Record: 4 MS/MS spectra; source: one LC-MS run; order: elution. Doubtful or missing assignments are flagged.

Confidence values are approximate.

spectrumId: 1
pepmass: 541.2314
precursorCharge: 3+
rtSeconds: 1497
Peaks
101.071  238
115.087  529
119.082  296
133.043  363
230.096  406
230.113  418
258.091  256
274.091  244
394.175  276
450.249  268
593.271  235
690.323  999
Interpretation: TQSC(cam)PTPC(cam)PAQC(cam)SK
Assignment confidence: probable
Mods: carbamidomethylation on C4, carbamidomethylation on C8 and carbamidomethylation on C12 | Theoretical neutral mass: 1620.6694 Da | Explained intensity: 70% | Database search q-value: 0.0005
Fragment assignments:
  690.323 y6
  230.113 b2
  230.096 internal-C(cam)P-28
  133.043 imm C(cam)
  394.175 y3
  258.091 internal-C(cam)P
  101.071 imm Q
  593.271 y5

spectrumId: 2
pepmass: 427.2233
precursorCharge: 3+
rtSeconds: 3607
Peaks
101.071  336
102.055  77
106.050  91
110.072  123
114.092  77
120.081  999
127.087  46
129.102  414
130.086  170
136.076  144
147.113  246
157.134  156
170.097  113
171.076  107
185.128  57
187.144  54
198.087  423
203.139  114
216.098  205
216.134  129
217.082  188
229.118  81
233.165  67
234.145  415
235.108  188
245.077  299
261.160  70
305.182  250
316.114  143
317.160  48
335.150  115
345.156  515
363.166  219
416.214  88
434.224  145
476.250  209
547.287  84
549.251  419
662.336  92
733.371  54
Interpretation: (cam)-ASFLAAIDEASK
Assignment confidence: likely
Fragment assignments:
  120.081 imm F
  345.156 b3-18
  198.087 b2-18
  549.251 y5
  234.145 y2
  129.102 y1-18
  101.071 a1
  245.077 internal-DE
  305.182 y3
  147.113 y1
  363.166 b3
  476.250 b4
  216.098 b2
  217.082 internal-DE-28
  235.108 internal-SF
  130.086 y1-17
  157.134 internal-LA-28
  434.224 y4
  316.114 internal-DEA
  216.134 y2-18
  662.336 y6
  416.214 y4-18
  547.287 b5
  229.118 internal-ID
  102.055 imm E
  261.160 internal-FL
  233.165 internal-FL-28
  185.128 internal-LA
  733.371 y7

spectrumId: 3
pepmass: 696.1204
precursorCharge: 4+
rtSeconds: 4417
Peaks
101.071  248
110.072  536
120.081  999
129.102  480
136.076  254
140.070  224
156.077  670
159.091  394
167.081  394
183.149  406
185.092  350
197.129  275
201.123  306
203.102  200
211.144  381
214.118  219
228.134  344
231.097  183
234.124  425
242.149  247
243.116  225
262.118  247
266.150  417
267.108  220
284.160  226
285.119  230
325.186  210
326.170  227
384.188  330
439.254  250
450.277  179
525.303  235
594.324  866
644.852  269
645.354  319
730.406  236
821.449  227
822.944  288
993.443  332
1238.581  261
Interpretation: ETWTGHIGEVQPSVLQVVNLPIVEH
Assignment confidence: probable
Mods: none | Theoretical neutral mass: 2780.4497 Da | Explained intensity: 45% | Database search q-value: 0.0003
Fragment assignments:
  594.324 y5
  156.077 y1
  110.072 imm H
  266.150 internal-PSV-18
  159.091 imm W
  993.443 b9-18
  384.188 y3
  1238.581 b11
  439.254 internal-PIVE
  101.071 imm Q
  525.303 internal-PSVLQ
  285.119 y2
  821.449 y7
  284.160 internal-PSV
  267.108 y2-18
  325.186 internal-VQP
  203.102 a2
  231.097 b2

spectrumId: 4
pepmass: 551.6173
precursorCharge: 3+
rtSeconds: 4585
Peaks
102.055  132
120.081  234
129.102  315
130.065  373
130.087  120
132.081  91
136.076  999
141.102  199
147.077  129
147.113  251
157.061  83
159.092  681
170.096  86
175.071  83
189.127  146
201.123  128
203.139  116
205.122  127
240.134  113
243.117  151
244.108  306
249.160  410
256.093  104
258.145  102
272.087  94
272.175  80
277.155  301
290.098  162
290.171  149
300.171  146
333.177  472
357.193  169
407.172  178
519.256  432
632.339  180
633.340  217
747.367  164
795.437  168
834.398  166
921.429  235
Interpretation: YLIWGVSSDLWGEK
Assignment confidence: confident
Mods: none | Theoretical neutral mass: 1651.8246 Da | Explained intensity: 73% | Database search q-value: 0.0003
Fragment assignments:
  136.076 imm Y
  159.092 imm W
  333.177 y3
  519.256 y4
  249.160 a2
  129.102 y1-18
  244.108 internal-WG
  277.155 b2
  147.113 y1
  921.429 y8
  633.340 b5
  632.339 y5
  357.193 internal-IWG
  834.398 y7
  747.367 y6
  290.098 internal-SSD
  300.171 internal-IW
  102.055 imm E
  147.077 internal-SS-28
  130.087 y1-17
  258.145 y2-18
  272.087 internal-SSD-18
  157.061 internal-SS-18
  175.071 internal-SS
  272.175 internal-IW-28

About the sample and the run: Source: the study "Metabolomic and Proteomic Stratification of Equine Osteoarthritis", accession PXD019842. This one is from Equus caballus. Conditions of this sample: material: synovial fluid; extract: ProteoMiner depleted. The sample was digested using trypsin. Tandem mass spectra were obtained on Q Exactive.